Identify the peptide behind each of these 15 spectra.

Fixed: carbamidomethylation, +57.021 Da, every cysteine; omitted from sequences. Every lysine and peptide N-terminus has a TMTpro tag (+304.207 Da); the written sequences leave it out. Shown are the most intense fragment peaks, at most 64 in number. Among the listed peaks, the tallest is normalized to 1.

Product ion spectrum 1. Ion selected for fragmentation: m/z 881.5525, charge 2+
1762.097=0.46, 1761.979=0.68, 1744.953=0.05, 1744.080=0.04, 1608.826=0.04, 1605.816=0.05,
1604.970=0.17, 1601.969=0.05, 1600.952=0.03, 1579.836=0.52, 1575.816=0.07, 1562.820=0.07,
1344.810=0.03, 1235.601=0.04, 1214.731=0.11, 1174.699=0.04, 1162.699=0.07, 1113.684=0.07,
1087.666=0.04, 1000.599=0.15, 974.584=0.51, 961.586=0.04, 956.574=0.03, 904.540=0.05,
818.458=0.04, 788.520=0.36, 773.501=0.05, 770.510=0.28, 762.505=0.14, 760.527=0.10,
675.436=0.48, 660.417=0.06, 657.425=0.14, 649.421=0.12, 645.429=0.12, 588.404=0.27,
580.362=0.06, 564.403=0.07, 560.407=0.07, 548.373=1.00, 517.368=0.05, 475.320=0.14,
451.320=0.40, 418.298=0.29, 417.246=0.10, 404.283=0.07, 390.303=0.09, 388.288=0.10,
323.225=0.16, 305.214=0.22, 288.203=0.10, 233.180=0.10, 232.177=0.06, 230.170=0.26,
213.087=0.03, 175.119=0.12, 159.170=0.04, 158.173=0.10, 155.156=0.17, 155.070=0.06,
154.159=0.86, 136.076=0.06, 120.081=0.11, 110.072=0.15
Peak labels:
y2	548.373
y6	974.584
b4	675.436
parent	1762.097
y1	451.320
b5	788.520
b1	418.298
b5-H2O	770.510
b3	588.404
tag ion	305.214
b7	1000.599
b2	475.320
b4-H2O	657.425
y4	762.505
y3	649.421
b9	1214.731
a5	760.527
a1	390.303
b8	1113.684
a3	560.407
y8	1174.699
y7	1087.666
y6-H2O	956.574
y10	1344.810
int. PD	213.087
Top hit: LGLSIPDLTPK (prob. 0.99)
Modified residues: only the fixed ones
Molecular formula: C69[13C]14H142N14[15N]4O22
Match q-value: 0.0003
Protein: Transmembrane protein 65 (TMEM65, A0A9F5IYZ3)
Protein's organism: Python bivittatus
Measured neutral mass: 1761.090 Da
Order not shown by the fragments: P6-D7

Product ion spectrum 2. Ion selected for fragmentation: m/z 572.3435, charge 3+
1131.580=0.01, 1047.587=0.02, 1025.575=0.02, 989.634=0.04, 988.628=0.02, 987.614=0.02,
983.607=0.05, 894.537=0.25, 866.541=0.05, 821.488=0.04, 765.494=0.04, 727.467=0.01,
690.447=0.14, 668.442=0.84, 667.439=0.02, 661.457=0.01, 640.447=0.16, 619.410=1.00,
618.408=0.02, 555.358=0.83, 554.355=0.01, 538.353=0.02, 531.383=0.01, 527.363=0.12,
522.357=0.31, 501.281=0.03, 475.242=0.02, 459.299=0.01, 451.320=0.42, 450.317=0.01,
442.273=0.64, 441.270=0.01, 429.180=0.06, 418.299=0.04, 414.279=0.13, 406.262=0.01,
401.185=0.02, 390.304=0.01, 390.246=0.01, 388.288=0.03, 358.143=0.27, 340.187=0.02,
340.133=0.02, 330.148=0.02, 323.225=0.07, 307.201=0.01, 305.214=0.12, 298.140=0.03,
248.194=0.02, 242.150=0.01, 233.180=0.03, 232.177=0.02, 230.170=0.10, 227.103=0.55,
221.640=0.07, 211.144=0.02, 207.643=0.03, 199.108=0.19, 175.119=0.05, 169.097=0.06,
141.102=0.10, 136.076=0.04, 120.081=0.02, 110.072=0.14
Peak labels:
y3	619.410
b3	668.442
b2	555.358
b1	442.273
int. PE	227.103
y1	451.320
y2	522.357
int. PEM	358.143
b5	894.537
int. PE-CO	199.108
a3	640.447
imm H	110.072
y4	690.447
a1	414.279
a2	527.363
tag ion	305.214
int. AP-CO	141.102
b1++	221.640
int. PEMA	429.180
int. AP	169.097
a5	866.541
b4	765.494
y5	821.488
b6	1025.575
int. LPE	340.187
y7	1047.587
int. LP	211.144
int. PEM-H2O	340.133
Top hit: HLLPEMAPAK (prob. 0.99)
Modified residues: only the fixed ones
Molecular formula: C66[13C]14H133N15[15N]4O19S
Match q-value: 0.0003
Protein: Uncharacterized protein LOC103062251 isoform X1 (LOC103062251, A0A9F5IZL5)
Protein's organism: Python bivittatus
Measured neutral mass: 1714.009 Da
Order not shown by the fragments: none

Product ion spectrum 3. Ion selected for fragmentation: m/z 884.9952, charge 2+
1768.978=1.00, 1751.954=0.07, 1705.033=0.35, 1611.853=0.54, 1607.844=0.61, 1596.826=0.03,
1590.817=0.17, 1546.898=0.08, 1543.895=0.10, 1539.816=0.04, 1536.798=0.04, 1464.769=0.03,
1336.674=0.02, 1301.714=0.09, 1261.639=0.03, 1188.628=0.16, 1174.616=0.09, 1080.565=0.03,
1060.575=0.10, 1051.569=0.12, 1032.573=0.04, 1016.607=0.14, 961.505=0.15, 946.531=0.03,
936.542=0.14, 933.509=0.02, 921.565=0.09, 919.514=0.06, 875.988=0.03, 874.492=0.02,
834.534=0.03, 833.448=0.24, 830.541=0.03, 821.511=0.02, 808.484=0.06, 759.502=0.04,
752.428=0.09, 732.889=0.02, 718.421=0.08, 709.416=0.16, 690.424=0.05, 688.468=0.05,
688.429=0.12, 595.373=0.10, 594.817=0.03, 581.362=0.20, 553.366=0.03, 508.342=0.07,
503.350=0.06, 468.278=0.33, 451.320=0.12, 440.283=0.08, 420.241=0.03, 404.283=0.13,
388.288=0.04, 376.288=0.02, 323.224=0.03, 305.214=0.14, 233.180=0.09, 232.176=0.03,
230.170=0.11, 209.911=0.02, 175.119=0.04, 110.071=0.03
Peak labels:
parent	1768.978
b1	468.278
b4	833.448
b2	581.362
y4	709.416
y8	1188.628
b5	961.505
tag ion	305.214
y6	936.542
y7	1051.569
y1	451.320
b6	1060.575
y3	595.373
b7	1174.616
y9	1301.714
b3	718.421
a1	440.283
y2	508.342
y5	808.484
y6-NH3	919.514
a3	690.424
a6	1032.573
parent-H2O++	875.988
imm H	110.071
a2	553.366
y8++	594.817
b8	1261.639
a5	933.509
Top hit: YIHDQVNSGK (prob. 0.99)
Modified residues: only the fixed ones
Molecular formula: C66[13C]14H127N17[15N]4O23
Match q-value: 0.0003
Protein: peptidylprolyl isomerase (FKBP9, A0A9F2QZL5)
Protein's organism: Python bivittatus
Measured neutral mass: 1767.976 Da
Order not shown by the fragments: none

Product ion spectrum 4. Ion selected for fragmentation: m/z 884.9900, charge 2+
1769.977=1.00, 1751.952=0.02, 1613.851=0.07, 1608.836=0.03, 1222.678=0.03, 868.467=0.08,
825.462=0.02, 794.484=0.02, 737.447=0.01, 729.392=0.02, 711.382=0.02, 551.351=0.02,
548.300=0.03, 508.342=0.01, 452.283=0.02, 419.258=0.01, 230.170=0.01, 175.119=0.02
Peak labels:
b2	548.300
b1	419.258
y2	508.342
y5	737.447
Top hit: NEPQSATGTAGK (prob. 0.90)
Modified residues: only the fixed ones
Molecular formula: C62[13C]14H127N17[15N]4O26
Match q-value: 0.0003
Protein: small monomeric GTPase (RAB5C, A0A9F2KWA6)
Protein's organism: Python bivittatus
Measured neutral mass: 1767.965 Da
Order not shown by the fragments: P3-T7, G8-A10, G11-K12

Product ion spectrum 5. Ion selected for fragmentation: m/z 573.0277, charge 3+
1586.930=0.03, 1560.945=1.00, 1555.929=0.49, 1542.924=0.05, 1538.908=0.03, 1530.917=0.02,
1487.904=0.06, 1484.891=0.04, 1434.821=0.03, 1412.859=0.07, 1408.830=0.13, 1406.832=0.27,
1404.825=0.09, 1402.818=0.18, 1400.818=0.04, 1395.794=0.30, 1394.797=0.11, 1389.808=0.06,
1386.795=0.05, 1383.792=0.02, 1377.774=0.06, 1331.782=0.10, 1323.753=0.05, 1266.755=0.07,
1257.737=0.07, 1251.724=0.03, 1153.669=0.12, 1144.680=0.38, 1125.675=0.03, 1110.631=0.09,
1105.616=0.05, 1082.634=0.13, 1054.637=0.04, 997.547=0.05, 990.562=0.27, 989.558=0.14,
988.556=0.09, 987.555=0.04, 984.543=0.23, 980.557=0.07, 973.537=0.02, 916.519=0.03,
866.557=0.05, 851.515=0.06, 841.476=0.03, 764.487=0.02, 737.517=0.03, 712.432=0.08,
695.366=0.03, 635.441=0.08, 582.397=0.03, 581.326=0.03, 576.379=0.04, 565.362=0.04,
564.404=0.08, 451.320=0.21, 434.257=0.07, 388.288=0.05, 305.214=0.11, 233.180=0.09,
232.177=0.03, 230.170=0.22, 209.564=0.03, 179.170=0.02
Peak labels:
y1	451.320
b4	1082.634
b5	1153.669
tag ion	305.214
y3	635.441
y2	564.404
b6	1266.755
y6	980.557
y5	851.515
b2	866.557
a4	1054.637
b1	737.517
a5	1125.675
y4	764.487
Top hit: KESEALK (prob. 0.90)
Modified residues: only the fixed ones
Molecular formula: C58[13C]21H136N12[15N]6O22
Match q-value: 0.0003
Protein: Catenin alpha-3 (CTNNA3, A0A9F2R4X3)
Protein's organism: Python bivittatus
Measured neutral mass: 1716.061 Da
Order not shown by the fragments: none

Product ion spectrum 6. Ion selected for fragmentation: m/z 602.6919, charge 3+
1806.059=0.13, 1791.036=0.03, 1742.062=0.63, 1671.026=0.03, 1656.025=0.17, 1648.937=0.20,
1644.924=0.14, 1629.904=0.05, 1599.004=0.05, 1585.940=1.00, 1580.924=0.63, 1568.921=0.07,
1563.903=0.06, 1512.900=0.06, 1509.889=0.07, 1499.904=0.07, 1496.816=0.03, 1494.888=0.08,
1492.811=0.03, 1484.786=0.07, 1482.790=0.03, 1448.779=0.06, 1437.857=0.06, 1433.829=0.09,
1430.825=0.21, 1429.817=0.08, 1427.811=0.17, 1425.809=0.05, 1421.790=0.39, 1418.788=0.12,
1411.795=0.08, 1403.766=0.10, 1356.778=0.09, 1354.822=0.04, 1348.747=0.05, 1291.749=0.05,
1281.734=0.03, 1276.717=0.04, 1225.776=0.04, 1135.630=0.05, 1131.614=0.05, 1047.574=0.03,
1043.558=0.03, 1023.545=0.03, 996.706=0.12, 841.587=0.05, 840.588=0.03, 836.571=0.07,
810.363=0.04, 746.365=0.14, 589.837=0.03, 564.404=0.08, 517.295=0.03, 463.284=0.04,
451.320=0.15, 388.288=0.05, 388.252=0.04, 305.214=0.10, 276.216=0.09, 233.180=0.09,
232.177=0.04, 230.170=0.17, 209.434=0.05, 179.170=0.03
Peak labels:
y1	451.320
b4-CH4SO	746.365
parent	1806.059
y3	996.706
tag ion	305.214
y2	564.404
b6-CH4SO	1291.749
y6	1354.822
y5	1225.776
b4	810.363
b2-CH4SO	517.295
Top hit: M(ox)ENDKLK (prob. 0.90)
Modified residues: oxidation on M1
Molecular formula: C60[13C]21H139N13[15N]6O23S
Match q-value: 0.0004
Protein: Homer protein homolog 2 (HOMER2, A0A9F5J372)
Protein's organism: Python bivittatus
Measured neutral mass: 1805.054 Da
Order not shown by the fragments: N3-D4

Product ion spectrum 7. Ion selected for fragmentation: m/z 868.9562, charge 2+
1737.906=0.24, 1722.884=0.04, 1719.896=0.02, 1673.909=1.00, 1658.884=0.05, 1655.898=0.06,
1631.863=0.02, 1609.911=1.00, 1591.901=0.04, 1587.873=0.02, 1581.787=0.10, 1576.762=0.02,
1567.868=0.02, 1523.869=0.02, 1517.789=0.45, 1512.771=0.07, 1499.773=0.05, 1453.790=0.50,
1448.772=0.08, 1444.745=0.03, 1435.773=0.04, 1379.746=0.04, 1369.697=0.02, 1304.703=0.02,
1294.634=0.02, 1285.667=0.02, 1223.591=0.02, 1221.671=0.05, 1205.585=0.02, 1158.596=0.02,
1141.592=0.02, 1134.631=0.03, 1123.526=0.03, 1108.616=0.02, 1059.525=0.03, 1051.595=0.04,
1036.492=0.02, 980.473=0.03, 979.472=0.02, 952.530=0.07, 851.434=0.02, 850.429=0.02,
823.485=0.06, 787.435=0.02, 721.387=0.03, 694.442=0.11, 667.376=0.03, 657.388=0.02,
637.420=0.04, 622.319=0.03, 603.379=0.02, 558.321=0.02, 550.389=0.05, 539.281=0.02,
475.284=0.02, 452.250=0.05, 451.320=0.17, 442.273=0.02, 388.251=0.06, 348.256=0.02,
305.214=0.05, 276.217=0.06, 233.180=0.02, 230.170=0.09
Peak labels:
y1	451.320
y4	694.442
y6	952.530
y5	823.485
tag ion	305.214
b1	452.250
y2	550.389
y9-CH4SO	1221.671
y7	1051.595
y3	637.420
b8-CH4SO	1123.526
y8-CH4SO	1134.631
b3-CH4SO	622.319
b4-CH4SO	721.387
b7-CH4SO	1036.492
b6-CH4SO	979.472
b5-CH4SO	850.429
b2	539.281
b2-CH4SO	475.284
y9	1285.667
Top hit: M(ox)SM(ox)VEEGSVK (prob. 0.90)
Modified residues: oxidation on M1 and oxidation on M3
Molecular formula: C60[13C]14H127N13[15N]4O25S2
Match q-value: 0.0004
Protein: Alpha-1,4 glucan phosphorylase (PYGM, A0A9F5J0H7)
Protein's organism: Python bivittatus
Measured neutral mass: 1735.898 Da
Order not shown by the fragments: none

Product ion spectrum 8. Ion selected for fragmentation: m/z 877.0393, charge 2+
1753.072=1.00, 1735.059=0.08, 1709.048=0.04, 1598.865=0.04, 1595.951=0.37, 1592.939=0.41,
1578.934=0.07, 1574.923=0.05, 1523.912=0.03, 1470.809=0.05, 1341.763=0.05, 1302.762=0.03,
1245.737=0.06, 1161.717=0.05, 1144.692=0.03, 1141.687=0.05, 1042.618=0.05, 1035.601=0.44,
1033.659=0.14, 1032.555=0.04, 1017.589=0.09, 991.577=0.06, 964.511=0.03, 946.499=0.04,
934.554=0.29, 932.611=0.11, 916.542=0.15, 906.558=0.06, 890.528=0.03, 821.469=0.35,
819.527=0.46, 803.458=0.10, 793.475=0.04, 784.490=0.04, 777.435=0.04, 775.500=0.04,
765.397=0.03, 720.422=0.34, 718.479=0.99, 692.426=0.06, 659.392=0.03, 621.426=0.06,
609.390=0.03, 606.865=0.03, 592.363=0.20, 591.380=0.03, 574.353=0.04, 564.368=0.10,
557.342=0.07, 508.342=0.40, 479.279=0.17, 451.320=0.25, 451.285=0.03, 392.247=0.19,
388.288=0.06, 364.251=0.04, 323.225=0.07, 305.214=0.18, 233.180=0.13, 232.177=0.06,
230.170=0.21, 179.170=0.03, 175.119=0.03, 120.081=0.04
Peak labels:
parent	1753.072
y4	718.479
y5	819.527
b7	1035.601
y2	508.342
b5	821.469
b4	720.422
b6	934.554
y1	451.320
b3	592.363
b1	392.247
tag ion	305.214
b2	479.279
b6-H2O	916.542
y7	1033.659
y6	932.611
b5-H2O	803.458
a3	564.368
b7-H2O	1017.589
a6	906.558
y3	621.426
a4	692.426
b9	1245.737
y8	1161.717
a5	793.475
b3-H2O	574.353
a1	364.251
y8-NH3	1144.692
a2	451.285
b10	1302.762
Top hit: SSLQTITPLGK (prob. 0.99)
Modified residues: only the fixed ones
Molecular formula: C66[13C]14H139N15[15N]4O23
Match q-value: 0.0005
Protein: Inactive tyrosine-protein kinase 7 (PTK7, A0A9F5IKB3)
Protein's organism: Python bivittatus
Measured neutral mass: 1752.064 Da
Order not shown by the fragments: none

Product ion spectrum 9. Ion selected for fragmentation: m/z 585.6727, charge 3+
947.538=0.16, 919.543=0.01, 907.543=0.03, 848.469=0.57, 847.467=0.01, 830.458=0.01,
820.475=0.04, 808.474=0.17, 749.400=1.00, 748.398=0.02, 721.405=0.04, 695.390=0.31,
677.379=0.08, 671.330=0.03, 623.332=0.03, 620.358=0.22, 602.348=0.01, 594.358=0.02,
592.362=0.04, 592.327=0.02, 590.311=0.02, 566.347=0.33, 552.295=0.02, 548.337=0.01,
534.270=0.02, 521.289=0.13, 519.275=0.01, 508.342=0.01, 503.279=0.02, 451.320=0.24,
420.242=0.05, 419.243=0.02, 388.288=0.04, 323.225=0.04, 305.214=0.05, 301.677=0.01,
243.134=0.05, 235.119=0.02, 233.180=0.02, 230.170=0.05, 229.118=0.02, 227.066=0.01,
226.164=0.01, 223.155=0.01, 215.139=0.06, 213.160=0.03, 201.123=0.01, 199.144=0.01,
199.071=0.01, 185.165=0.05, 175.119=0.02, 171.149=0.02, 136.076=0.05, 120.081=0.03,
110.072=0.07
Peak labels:
b4	749.400
b5	848.469
y2	566.347
y3	695.390
y1	451.320
b3	620.358
y4	808.474
b6	947.538
b2	521.289
y3-H2O	677.379
int. LE-CO	215.139
b1	420.242
int. LE	243.134
tag ion	305.214
int. VL-CO	185.165
a5	820.475
a4	721.405
a3	592.362
int. VL	213.160
y5	907.543
b2-H2O	503.279
int. VV-CO	171.149
int. VE	229.118
a6	919.543
b3-H2O	602.348
int. TV	201.123
y2-H2O	548.337
int. VV	199.144
y1++	226.164
b5-H2O	830.458
Top hit: DTVEVVLEDK (prob. 0.99)
Modified residues: only the fixed ones
Molecular formula: C65[13C]14H133N13[15N]4O26
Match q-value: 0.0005
Protein: Filamin-C (FLNC, A0A9F5IMK9)
Protein's organism: Python bivittatus
Measured neutral mass: 1753.996 Da
Order not shown by the fragments: none

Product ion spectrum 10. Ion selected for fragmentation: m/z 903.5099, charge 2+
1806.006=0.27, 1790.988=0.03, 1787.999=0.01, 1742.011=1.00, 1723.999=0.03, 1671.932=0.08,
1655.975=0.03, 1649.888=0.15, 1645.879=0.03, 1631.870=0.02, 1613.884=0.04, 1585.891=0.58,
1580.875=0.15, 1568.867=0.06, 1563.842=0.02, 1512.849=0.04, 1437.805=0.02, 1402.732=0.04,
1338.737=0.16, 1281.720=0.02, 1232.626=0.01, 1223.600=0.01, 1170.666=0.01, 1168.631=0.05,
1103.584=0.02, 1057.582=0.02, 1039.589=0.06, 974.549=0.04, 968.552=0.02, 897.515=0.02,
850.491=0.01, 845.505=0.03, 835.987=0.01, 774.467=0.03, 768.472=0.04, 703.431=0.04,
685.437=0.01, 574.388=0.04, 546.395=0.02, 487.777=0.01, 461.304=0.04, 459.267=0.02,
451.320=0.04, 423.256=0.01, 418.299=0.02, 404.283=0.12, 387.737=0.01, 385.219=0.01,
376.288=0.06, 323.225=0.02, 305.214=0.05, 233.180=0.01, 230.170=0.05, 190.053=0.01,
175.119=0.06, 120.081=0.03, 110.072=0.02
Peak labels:
parent	1806.006
y13-CH4SO	1338.737
b1	404.283
y10-CH4SO	1039.589
y1	175.119
a1	376.288
tag ion	305.214
y11-CH4SO	1168.631
b4	703.431
b13-H2O	1613.884
b3	574.388
y7-CH4SO	768.472
b2	461.304
b7	974.549
y13	1402.732
b5	774.467
b6	845.505
y4	459.267
y10	1103.584
y9-CH4SO	968.552
a3	546.395
y12-CH4SO	1281.720
b8-CH4SO	1057.582
y8-CH4SO	897.515
y6	685.437
y11	1232.626
b9-CH4SO	1170.666
y3-NH3	385.219
Top hit: VGIEAAEM(ox)LLGNLR (prob. 0.99)
Modified residues: oxidation on M8
Molecular formula: C72[13C]7H137N19[15N]2O24S
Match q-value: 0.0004
Protein: RNA 3'-terminal phosphate cyclase (RTCA, A0A9F2KTB3)
Protein's organism: Python bivittatus
Measured neutral mass: 1805.005 Da
Order not shown by the fragments: G11-L13

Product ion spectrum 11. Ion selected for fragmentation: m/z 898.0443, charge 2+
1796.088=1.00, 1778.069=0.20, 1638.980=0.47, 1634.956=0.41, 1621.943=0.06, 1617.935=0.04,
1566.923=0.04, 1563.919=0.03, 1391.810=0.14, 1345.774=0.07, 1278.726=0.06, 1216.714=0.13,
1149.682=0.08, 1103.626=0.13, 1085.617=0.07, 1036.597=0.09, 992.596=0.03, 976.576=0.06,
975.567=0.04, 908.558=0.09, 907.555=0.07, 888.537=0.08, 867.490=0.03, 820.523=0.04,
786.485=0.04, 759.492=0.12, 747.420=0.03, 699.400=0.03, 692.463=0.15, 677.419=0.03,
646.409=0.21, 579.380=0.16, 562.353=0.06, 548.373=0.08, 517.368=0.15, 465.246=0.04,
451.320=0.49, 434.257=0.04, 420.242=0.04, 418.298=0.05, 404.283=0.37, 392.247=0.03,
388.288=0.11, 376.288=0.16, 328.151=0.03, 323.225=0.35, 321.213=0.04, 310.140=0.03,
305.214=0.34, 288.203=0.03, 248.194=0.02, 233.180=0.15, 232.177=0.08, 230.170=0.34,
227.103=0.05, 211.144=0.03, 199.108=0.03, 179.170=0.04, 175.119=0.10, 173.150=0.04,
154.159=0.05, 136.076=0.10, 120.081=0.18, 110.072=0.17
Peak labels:
y1	451.320
b1	404.283
tag ion	305.214
b3	646.409
a1	376.288
y2	579.380
b2	517.368
y3	692.463
y9	1391.810
b8	1216.714
b7	1103.626
b4	759.492
y6	1036.597
y7	1149.682
b5	888.537
y5	907.555
b7-H2O	1085.617
y2-NH3	562.353
y8	1278.726
y4	820.523
b6	975.567
Top hit: VLELESQLQK (prob. 0.99)
Modified residues: only the fixed ones
Molecular formula: C68[13C]14H141N15[15N]4O24
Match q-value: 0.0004
Protein: Huntingtin-interacting protein 1 (HIP1, A0A9F5IUA7)
Protein's organism: Python bivittatus
Measured neutral mass: 1794.074 Da
Order not shown by the fragments: none

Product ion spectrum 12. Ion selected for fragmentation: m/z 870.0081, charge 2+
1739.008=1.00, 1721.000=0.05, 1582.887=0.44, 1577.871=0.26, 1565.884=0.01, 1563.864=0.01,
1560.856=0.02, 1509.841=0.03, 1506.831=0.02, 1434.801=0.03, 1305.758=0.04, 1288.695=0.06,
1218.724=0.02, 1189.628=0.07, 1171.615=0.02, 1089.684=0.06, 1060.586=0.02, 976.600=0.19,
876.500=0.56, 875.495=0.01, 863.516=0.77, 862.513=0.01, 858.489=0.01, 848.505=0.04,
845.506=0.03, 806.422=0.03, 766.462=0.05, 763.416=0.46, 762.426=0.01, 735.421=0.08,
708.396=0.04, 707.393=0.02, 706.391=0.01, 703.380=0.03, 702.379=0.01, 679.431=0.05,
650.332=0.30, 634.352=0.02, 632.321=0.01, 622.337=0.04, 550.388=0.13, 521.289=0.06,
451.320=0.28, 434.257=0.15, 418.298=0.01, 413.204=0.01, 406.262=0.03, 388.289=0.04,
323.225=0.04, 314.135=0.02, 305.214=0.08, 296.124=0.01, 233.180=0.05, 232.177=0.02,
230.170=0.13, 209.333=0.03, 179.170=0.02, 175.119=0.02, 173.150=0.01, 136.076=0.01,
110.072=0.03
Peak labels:
parent	1739.008
y5	863.516
b5	876.500
b4	763.416
b3	650.332
y1	451.320
y6	976.600
b1	434.257
y2	550.388
tag ion	305.214
a4	735.421
b8	1189.628
b9	1288.695
b2	521.289
y7	1089.684
y3	679.431
y4	766.462
y9	1305.758
a5	848.505
a3	622.337
y5-H2O	845.506
a1	406.262
b7	1060.586
b8-H2O	1171.615
int. PSE	314.135
y8	1218.724
b3-H2O	632.321
int. PSEV	413.204
int. PSE-H2O	296.124
b5-H2O	858.489
Top hit: ESEILPSEVK (prob. 0.99)
Modified residues: only the fixed ones
Molecular formula: C65[13C]14H133N13[15N]4O25
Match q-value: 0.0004
Protein: Protein AHNAK2 isoform X1 (AHNAK2, A0A9F5IB33)
Protein's organism: Python bivittatus
Measured neutral mass: 1738.002 Da
Order not shown by the fragments: none

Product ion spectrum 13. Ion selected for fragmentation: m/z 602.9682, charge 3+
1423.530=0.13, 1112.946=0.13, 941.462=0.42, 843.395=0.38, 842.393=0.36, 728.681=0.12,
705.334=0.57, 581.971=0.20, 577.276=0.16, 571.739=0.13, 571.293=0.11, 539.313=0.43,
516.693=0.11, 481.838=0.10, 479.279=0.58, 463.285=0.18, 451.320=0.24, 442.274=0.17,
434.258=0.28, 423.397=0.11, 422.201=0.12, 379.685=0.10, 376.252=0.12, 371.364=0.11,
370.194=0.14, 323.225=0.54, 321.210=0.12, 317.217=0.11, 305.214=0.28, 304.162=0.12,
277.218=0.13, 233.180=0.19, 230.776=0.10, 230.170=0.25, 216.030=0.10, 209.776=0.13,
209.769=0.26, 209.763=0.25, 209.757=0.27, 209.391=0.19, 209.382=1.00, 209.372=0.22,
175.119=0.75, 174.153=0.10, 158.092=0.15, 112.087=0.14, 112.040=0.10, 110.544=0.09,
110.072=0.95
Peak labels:
imm H	110.072
y1	175.119
y5	705.334
y7	941.462
y6 isotope	843.395
y6	842.393
tag ion	305.214
b2	463.285
y4	577.276
y1-NH3	158.092
imm R-NH3	112.087
b1	376.252
y2	304.162
Top hit: ASM(ox)QQVHQCIER (prob. 0.99)
Modified residues: oxidation on M3
Molecular formula: C67[13C]7H124N22[15N]2O24S2
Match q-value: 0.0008
Protein: Protein FAM136A (FAM136A, A0A9F2R0D4)
Protein's organism: Python bivittatus
Measured neutral mass: 1805.883 Da
Order not shown by the fragments: M3-Q5, C9-I10

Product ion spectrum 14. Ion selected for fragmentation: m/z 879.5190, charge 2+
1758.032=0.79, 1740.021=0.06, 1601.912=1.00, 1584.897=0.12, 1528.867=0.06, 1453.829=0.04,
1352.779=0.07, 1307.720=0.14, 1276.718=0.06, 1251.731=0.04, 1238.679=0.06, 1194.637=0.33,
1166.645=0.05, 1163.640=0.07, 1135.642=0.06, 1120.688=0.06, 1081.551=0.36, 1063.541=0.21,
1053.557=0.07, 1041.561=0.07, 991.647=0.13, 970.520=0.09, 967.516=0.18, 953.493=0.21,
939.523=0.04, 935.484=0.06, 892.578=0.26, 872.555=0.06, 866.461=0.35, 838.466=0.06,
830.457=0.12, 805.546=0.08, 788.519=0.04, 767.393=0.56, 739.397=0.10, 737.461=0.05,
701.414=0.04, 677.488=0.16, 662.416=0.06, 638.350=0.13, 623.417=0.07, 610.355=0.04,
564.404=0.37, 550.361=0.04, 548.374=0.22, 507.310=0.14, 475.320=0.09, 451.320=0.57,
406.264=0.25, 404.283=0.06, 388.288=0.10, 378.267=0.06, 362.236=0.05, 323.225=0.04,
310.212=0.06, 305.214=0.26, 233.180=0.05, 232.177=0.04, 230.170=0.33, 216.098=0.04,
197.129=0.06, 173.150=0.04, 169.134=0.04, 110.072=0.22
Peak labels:
parent	1758.032
y1	451.320
b4	767.393
y2	564.404
b7	1081.551
b5	866.461
b8	1194.637
y5	892.578
tag ion	305.214
b1	406.264
b6	953.493
b7-H2O	1063.541
y3	677.488
b9	1307.720
b2	507.310
b3	638.350
y6	991.647
a4	739.397
y4	805.546
a7	1053.557
y9	1352.779
y7	1120.688
b6-H2O	935.484
a1	378.267
a5	838.466
a8	1166.645
y4-NH3	788.519
int. SQ	216.098
y8	1251.731
a3	610.355
Top hit: TTMEVSQILK (prob. 0.99)
Modified residues: only the fixed ones
Molecular formula: C65[13C]14H138N14[15N]4O23S
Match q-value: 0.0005
Protein: D-2-hydroxyglutarate dehydrogenase, mitochondrial (D2HGDH, A0A9F5J7K6)
Protein's organism: Python bivittatus
Measured neutral mass: 1757.023 Da
Order not shown by the fragments: none

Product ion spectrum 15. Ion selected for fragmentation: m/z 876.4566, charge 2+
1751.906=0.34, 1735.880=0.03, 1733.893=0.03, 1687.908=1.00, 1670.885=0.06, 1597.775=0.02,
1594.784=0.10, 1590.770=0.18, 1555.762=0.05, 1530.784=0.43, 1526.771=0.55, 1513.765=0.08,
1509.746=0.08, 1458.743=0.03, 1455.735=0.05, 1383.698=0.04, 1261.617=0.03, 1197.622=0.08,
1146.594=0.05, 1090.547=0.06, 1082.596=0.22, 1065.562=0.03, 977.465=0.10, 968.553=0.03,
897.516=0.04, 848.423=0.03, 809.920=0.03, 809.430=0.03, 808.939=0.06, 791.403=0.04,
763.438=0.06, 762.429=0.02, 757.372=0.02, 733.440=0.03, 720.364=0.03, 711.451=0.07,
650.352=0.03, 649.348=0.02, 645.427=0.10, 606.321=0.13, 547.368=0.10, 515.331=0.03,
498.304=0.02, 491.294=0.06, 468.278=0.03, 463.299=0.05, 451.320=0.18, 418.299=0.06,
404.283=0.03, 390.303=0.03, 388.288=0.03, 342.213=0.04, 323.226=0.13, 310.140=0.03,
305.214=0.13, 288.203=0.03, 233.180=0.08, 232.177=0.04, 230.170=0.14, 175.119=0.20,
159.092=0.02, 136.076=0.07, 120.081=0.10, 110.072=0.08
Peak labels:
parent	1751.906
y10-CH4SO	1082.596
y1	175.119
tag ion	305.214
b2	606.321
b6	977.465
y11-CH4SO	1197.622
y6-CH4SO	711.451
b1	491.294
b7	1090.547
a1	463.299
y10	1146.594
y8-CH4SO	897.516
b4	791.403
b3	720.364
y9-CH4SO	968.553
y11	1261.617
b5	848.423
y4	515.331
y2	288.203
imm W	159.092
y4-NH3	498.304
Top hit: WDNAGELM(ox)NLIR (prob. 0.90)
Modified residues: oxidation on M8
Molecular formula: C70[13C]7H123N19[15N]2O23S
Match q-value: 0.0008
Protein: Translation initiation factor eIF2B subunit beta (EIF2B2, A0A9F2N7P8)
Protein's organism: Python bivittatus
Measured neutral mass: 1750.899 Da
Order not shown by the fragments: N9-L10

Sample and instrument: Taxon: Python bivittatus. Proteins were digested with trypsin. The mass spectrometer was Q Exactive HF-X. Multiply charged fragments may be listed at their singly charged m/z, since the data were charge-deconvoluted.